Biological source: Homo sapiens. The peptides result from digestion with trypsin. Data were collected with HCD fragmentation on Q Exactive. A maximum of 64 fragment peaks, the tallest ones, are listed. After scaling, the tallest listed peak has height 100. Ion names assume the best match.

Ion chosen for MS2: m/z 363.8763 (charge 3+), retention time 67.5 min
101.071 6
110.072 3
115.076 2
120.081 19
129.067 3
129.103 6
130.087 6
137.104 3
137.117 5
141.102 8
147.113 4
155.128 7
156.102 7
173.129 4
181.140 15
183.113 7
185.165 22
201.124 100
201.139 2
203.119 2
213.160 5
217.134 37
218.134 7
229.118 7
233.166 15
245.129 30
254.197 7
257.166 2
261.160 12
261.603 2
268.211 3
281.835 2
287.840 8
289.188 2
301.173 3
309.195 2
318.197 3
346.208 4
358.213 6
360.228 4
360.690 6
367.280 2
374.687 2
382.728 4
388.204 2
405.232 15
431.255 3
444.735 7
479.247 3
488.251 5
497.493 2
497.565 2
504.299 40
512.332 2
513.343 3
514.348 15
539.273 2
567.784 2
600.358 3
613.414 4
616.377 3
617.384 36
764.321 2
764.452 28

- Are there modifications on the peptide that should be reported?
  Affirmative: a heavy SILAC label on R9.

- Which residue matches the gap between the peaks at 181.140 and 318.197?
  The gap is 137.057, which matches histidine (H), residue mass 137.059.

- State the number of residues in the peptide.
  It has 9 residues.

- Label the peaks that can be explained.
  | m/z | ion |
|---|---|
| 181.140 | y1 |
| 318.197 | y2 |
| 405.232 | y3 |
| 203.119 | y3(2+) |
| 504.299 | y4 |
| 617.384 | y5 |
| 309.195 | y5(2+) |
| 764.452 | y6 |
| 382.728 | y6(2+) |
| 431.255 | y7(2+) |
| 287.840 | y7(3+) |
| 229.118 | b2 |
| 301.173 | y2-17 |
| 388.204 | y3-17 |
| 600.358 | y5-17 |
| 201.124 | a2 |
| 185.165 | internal IV-28 |
| 213.160 | internal IV |
| 217.134 | internal PF-28 |
| 233.166 | internal FI-28 |
| 245.129 | internal PF |
| 261.160 | internal FI |
| 358.213 | internal LPF |
| 360.228 | internal FIV |
| 110.072 | H immonium |
| 120.081 | F immonium |

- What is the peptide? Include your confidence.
  DLPFIVSHR[+6.0201], 0.99